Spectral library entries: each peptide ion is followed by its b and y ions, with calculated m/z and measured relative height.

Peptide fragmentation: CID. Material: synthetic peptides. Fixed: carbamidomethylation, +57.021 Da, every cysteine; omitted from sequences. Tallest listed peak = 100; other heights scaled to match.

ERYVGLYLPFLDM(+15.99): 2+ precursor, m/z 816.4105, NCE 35
281.080	4	y2
394.164	4	y3
541.233	2	y4
548.283	6	b4
605.304	3	b5
619.832	4	b10++
638.285	100	y5
676.374	3	b11++
718.388	15	b6
733.888	8	b12++
751.370	32	y6
751.889	16	y12++
881.452	24	b7
914.433	14	y7
994.536	95	b8
1027.517	2	y8
1084.538	6	y9
1091.588	2	b9
1183.607	2	y10
1238.657	7	b10
1351.741	8	b11
1466.768	4	b12

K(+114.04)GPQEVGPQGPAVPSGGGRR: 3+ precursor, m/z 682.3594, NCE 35
295.162	1	y6++
300.167	10	b2
343.688	51	y7++
393.222	3	y8++
397.219	2	b3
428.741	1	y9++
454.235	3	b8++
477.267	7	y10++
502.284	2	y5
505.778	15	y11++
525.278	6	b4
569.807	1	y12++
589.316	5	y6
595.302	2	b11++
618.334	26	y13++
630.820	2	b12++
646.845	86	y14++
654.321	14	b5
686.369	2	y7
696.379	35	y15++
753.389	17	b6
760.900	28	y16++
772.397	1	b15++
785.438	1	y8
810.410	5	b7
824.929	6	y17++
829.418	2	b17++
856.475	5	y9
857.929	1	b18++
873.456	100	y18++
901.966	26	y19++
907.463	1	b8
935.980	2	b19++
1035.522	4	b9
1092.543	2	b10
1260.633	1	b12
1359.702	12	b13

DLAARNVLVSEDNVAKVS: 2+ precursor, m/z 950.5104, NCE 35
333.213	2	y3
404.250	3	y4
527.294	3	b5
617.362	6	y6
641.337	3	b6
642.333	2	b12++
699.355	3	b13++
732.389	3	y7
740.405	11	b7
748.889	15	b14++
765.418	2	y14++
784.407	4	b15++
836.455	3	y16++
848.455	4	b16++
853.489	19	b8
861.431	2	y8
892.997	17	y17++
897.989	100	b17++
952.557	14	b9
1039.589	6	b10
1047.532	4	y10
1160.616	3	y11
1168.632	10	b11
1283.659	19	b12
1397.702	5	b13
1496.770	18	b14
1567.807	21	b15

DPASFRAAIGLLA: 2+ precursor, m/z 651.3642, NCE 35
203.139	5	y2
284.124	6	b3
373.245	7	y4
486.329	7	y5
493.756	3	b10++
550.298	60	b11++
557.366	2	y6
593.851	5	y12++
606.840	100	b12++
628.403	5	y7
674.326	3	b6
745.363	2	b7
784.504	1	y8
816.400	10	b8
929.484	30	b9
931.572	3	y9
986.505	5	b10
1018.604	1	y10
1099.589	28	b11